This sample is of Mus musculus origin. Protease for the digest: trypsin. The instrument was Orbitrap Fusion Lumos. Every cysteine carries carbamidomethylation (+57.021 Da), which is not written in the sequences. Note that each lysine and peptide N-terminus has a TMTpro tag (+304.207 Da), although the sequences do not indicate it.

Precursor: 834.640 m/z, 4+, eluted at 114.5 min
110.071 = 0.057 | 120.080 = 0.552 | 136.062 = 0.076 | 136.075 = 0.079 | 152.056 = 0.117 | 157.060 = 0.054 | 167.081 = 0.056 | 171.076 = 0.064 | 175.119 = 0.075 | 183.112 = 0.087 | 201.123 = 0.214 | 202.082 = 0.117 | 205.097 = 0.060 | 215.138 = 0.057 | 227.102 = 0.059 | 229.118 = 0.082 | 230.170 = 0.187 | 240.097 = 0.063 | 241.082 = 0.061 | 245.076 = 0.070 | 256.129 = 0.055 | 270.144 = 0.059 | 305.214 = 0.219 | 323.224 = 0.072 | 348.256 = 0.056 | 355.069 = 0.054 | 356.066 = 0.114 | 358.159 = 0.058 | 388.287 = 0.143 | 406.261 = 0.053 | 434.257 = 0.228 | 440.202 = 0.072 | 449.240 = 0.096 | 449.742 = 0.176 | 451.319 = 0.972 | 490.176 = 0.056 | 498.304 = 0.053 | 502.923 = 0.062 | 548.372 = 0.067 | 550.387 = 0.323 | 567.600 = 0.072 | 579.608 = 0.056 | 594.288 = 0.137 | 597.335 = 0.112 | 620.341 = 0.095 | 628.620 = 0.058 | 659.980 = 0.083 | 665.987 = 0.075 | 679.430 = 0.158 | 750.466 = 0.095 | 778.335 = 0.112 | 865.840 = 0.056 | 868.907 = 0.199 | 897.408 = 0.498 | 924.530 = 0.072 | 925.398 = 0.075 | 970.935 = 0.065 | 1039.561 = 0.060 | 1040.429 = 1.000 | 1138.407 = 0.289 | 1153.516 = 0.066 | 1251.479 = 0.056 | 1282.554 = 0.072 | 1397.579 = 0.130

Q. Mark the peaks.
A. {"120.080": "immonium F", "183.112": "int. LS-H2O", "201.123": "int. LS", "202.082": "int. SN", "229.118": "int. DL", "245.076": "int. ED", "305.214": "intact tag", "358.159": "int. DLE", "406.261": "a1", "434.257": "b1", "451.319": "y1", "550.387": "y2", "594.288": "b2", "679.430": "y3", "750.466": "y4", "778.335": "b4-H3PO4", "924.530": "y6", "925.398": "b5-H3PO4", "1039.561": "y7", "1040.429": "b6-H3PO4", "1138.407": "b6", "1153.516": "b7-H3PO4", "1282.554": "b8-H3PO4", "1397.579": "b9-H3PO4"}

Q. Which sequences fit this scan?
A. ECDS[Phospho]FDLEDLSTSVSNIDSSAEVK, confident

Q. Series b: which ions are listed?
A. b1, b2 and b6.

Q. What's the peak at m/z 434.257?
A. Assignment for m/z 434.257: b1, i.e. the first residue (E), charge 1+.